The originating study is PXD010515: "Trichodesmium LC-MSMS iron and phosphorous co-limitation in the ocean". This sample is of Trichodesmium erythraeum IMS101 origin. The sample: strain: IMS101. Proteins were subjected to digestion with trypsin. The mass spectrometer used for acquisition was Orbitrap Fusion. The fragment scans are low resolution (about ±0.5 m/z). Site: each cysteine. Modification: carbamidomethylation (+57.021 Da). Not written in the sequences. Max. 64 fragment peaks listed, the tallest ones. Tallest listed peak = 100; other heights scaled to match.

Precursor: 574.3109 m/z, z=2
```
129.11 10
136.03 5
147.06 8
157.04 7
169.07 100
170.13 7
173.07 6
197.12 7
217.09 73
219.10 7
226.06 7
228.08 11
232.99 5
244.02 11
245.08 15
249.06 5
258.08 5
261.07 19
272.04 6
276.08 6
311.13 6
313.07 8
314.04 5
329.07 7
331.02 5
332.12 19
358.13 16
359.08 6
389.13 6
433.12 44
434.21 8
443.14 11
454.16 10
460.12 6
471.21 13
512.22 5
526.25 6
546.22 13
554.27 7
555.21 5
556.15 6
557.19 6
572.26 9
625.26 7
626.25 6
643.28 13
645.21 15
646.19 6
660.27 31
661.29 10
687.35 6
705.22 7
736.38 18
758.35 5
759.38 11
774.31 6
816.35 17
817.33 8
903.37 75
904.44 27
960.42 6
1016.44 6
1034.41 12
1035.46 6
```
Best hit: LMSGVNITANK (near certain)
Modified residues: none
Elemental formula: C48H86N14O16S
Monoisotopic mass: 1146.6067 Da
Intensity explained: 53%
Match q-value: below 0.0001
Taxon: Trichodesmium erythraeum
Neutral mass: 1146.607 Da
Stretches of unproven order: S3-G4, T8-A9
Fragment ions:
| m/z | ion |
|---|---|
| 147.06 | y(1) |
| 261.07 | y(2) |
| 433.12 | y(4) |
| 546.22 | y(5) |
| 660.27 | y(6) |
| 759.38 | y(7) |
| 903.37 | y(9) |
| 1034.41 | y(10) |
| 245.08 | b(2) |
| 389.13 | b(4) |
| 129.11 | y(1)-H2O |
| 244.02 | y(2)-NH3 |
| 643.28 | y(6)-NH3 |
| 443.14 | y(9)-H2O²⁺ |
| 1016.44 | y(10)-H2O |
| 217.09 | a(2) |
| 332.12 | y(3) or b(3) |
| 816.35 | y(8) or b(8) |
| 434.21 | y(4) 13C |
| 661.29 | y(6) 13C |
| 904.44 | y(9) 13C |
| 1035.46 | y(10) 13C |